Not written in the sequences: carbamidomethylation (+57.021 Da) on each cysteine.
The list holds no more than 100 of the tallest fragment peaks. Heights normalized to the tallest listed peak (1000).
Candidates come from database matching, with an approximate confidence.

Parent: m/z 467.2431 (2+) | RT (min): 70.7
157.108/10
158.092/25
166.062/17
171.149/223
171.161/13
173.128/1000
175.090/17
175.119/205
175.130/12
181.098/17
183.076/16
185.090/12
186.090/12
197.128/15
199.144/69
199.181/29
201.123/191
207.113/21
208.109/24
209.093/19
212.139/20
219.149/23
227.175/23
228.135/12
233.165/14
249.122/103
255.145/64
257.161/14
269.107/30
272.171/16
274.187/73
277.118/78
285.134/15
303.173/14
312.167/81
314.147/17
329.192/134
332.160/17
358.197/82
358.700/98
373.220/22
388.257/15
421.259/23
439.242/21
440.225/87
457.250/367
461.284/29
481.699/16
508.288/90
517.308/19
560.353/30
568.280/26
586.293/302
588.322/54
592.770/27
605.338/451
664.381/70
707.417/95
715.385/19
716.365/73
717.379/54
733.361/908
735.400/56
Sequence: SLFEQGPR 99%
Modifications: none
Elemental formula: C41H64N12O13
Monoisotopic mass: 932.4716 Da
Precursor mass error: +0.1 ppm
Share of listed intensity explained: 63%
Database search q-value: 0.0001
Source protein: 3-oxoacyl-[acyl-carrier-protein] synthase 2 (fabF1, G3XDA2)
Location: 121-128
Observed mass: 932.472 Da
Ion assignments: 173.128 a2 | 733.361 y6 | 457.250 y4 | 586.293 y5 | 175.119 y1 | 201.123 b2 | 329.192 y3 | 249.122 internal-FE-CO | 440.225 y4-NH3 | 312.167 y3-NH3 | 277.118 internal-FE | 255.145 y2-NH3 | 568.280 y5-H2O | 158.092 y1-NH3 | 439.242 y4-H2O | 272.171 y2 | 285.134 y5-NH3^2+ | 157.108 y1-H2O

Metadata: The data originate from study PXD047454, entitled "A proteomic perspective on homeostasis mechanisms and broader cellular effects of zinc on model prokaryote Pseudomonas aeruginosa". Taxon: Pseudomonas aeruginosa PAO1. Experimental condition: material: cells; medium: M9 minimal medium; time: 16 h (mid-log phase). Protease: trypsin. Acquired on Q Exactive.